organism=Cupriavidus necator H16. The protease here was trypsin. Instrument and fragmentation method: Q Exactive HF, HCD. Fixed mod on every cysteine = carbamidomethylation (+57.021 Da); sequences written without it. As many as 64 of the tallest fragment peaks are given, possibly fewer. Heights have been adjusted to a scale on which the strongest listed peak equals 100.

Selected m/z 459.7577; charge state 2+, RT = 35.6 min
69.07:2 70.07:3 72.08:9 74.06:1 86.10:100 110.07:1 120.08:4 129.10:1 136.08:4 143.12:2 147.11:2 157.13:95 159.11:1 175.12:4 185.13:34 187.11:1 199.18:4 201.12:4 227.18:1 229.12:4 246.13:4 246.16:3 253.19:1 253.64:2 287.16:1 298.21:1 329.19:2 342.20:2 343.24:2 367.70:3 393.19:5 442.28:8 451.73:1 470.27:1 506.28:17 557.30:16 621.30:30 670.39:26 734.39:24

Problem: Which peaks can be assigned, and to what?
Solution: 86.10 imm L/I, 157.13 a2, 175.12 y1, 185.13 b2, 199.18 internal II-28, 201.12 internal ID-28, 227.18 internal II, 229.12 internal ID, 246.16 y2, 253.64 y4(2+), 298.21 b3, 329.19 y3-64, 342.20 internal IID, 367.70 y6(2+), 393.19 y3, 442.28 y4-64, 506.28 y4, 557.30 y5-64, 621.30 y5, 670.39 y6-64, 734.39 y6

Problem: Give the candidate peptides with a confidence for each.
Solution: AIIDIM(ox)AR
Probability correct: 99%

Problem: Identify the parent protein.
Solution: Phosphoglycerate kinase, chromosomal (cbbKC, P50319), residues 265 to 272.

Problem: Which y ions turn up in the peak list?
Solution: y1, y2, y3, y4, y5 and y6.

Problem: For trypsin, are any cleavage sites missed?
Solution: None were missed.

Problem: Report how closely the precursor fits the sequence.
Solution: That is an error of +0.4 ppm, since the calculated m/z is 459.7575.